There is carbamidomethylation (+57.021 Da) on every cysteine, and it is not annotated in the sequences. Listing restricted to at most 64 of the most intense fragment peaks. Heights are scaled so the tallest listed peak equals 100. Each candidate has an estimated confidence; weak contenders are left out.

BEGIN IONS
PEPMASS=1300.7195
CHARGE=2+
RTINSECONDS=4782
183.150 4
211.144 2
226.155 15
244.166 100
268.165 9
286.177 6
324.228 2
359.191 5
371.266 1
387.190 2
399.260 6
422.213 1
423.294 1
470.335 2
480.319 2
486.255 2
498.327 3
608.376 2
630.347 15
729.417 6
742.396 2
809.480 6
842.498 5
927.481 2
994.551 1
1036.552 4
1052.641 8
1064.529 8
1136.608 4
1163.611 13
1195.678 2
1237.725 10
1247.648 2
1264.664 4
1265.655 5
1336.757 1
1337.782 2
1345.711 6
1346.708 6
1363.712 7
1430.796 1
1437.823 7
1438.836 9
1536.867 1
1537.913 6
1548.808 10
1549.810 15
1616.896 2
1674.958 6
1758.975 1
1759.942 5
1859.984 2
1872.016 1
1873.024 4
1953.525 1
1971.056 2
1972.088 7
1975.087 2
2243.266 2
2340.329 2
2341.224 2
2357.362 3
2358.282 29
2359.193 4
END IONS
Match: ATLLVEDGQHVTVGQPILVGTLDPK
Conf.: firm
Lower-ranked matches: none found
PTMs: none
Bond coverage: 15 of 24
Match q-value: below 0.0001
From protein: DNA-directed RNA polymerase subunit beta' (rpoC, A0AAJ5VCT3)
Protein positions: 1068-1092
Precursor neutral mass: 2599.424 Da
Residues whose order the peaks leave open: A1-L3, E6-D7, G8-Q9, G14-Q15, P16-I17, G20-L22, P24-K25
Fragment ions: int(PI-CO) (183.150); int(PI) (211.144); y2-H2O (226.155); y2 (244.166); b3-H2O (268.165); b3 (286.177); int(PIL) (324.228); y3 (359.191); a4 (371.266); int(GTLD) (387.190); b4 (399.260); int(GQHV) (422.213); int(PILV) (423.294); a5 (470.335); b5-H2O (480.319); b5 (498.327); y6 (630.347); y7 (729.417); b7 (742.396); y8 (842.498); b9 (927.481); y10 (1052.641); b10 (1064.529); b11 (1163.611); y12 (1237.725); b12-NH3 (1247.648); b12 (1264.664); y13 (1336.757); b13-H2O (1345.711); b13-NH3 (1346.708); b13 (1363.712); y14 (1437.823); y14 13C (1438.836); b15 (1548.808); b15 13C (1549.810); b18 (1872.016); b19 (1971.056)

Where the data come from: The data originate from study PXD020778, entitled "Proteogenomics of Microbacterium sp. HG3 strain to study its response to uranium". The sample under study is from Microbacterium sp. Recorded for this sample: strain: HG3. Peptides were produced with trypsin as the protease. Instrument: Q Exactive HF.